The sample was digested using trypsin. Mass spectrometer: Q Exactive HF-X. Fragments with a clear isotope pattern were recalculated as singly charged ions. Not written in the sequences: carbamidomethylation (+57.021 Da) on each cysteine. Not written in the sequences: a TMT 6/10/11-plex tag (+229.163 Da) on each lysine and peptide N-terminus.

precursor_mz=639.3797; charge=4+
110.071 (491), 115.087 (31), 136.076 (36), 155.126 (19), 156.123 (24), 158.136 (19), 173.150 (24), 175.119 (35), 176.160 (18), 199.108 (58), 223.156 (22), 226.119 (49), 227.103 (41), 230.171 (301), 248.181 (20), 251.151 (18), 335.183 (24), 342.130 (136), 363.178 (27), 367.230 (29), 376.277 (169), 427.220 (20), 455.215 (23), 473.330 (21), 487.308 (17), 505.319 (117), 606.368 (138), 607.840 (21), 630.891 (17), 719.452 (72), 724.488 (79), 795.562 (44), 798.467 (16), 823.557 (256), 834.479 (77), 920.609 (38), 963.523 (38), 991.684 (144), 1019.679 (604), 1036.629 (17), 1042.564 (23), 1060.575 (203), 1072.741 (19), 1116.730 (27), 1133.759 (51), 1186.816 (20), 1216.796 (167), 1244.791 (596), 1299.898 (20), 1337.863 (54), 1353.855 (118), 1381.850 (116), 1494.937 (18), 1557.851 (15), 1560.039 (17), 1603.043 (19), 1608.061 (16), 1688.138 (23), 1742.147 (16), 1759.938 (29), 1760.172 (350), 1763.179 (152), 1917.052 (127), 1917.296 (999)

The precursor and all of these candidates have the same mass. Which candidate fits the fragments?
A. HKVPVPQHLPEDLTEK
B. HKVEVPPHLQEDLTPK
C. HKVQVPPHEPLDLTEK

A fits best.

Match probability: 0.99
Assigned peaks: b5 at 1019.679, b7 at 1244.791, immonium H at 110.071, tag ion at 230.171, b3 at 823.557, y7 at 1060.575, y1 at 376.277, a7 at 1216.796, a5 at 991.684, y3 at 606.368, int PED at 342.130, a8 at 1353.855, y2 at 505.319, b8 at 1381.850, b2 at 724.488, y5 at 834.479, y4 at 719.452, int PE-CO at 199.108, int PQ at 226.119, a3 at 795.562, int PE at 227.103, b4 at 920.609, y6 at 963.523, b1 at 367.230, b6 at 1116.730, int PQH at 363.178, int LPED at 455.215, y7-H2O at 1042.564, int HL-CO at 223.156, int HL at 251.151, b9 at 1494.937, y2-H2O at 487.308